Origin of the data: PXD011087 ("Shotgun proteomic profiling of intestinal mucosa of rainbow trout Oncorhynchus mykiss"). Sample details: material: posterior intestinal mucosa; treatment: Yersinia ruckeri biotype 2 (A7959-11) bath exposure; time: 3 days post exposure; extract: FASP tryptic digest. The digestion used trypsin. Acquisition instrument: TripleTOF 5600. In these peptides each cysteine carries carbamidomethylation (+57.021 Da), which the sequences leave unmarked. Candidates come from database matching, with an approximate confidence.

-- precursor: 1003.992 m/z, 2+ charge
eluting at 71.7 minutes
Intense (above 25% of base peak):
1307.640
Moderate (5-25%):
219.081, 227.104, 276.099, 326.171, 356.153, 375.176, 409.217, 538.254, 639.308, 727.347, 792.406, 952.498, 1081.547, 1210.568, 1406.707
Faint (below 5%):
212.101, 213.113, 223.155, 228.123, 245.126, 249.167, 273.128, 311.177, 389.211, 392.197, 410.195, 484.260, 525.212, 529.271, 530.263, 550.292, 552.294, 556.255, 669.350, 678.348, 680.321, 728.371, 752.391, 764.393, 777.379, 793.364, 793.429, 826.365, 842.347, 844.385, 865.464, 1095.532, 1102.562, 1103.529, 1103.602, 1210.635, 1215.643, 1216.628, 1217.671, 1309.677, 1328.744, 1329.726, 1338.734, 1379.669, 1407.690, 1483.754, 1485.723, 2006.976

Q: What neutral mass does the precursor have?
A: Multiplying (m/z − 1.00728) by 2 gives a neutral mass of 2005.969 Da.

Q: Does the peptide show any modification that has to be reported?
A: Nope.

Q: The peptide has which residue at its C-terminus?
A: Arginine, written R.

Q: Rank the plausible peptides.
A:
1. SMGVPEVPEESLITEYAR [0.99]

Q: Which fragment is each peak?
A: y3+ at 409.217 | y4+ at 538.254 | y5+ at 639.308 | y6+ at 752.391 | y7+ at 865.464 | y8+ at 952.498 | y9+ at 1081.547 | y10+ at 1210.568 | y11+ at 1307.640 | y12+ at 1406.707 | b2+ at 219.081 | b3+ at 276.099 | b4+ at 375.176 | y3-NH3+ at 392.197 | int VPE at 326.171 | int PEESL at 556.255

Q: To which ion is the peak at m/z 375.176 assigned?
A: m/z 375.176 is identified as b4+, representing the first 4 residues (SMGV), charge 1+.

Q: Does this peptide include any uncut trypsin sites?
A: Missed sites: 0.

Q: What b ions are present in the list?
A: b2, b3 and b4.

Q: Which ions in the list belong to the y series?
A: y3, y4, y5, y6, y7, y8, y9, y10, y11 and y12.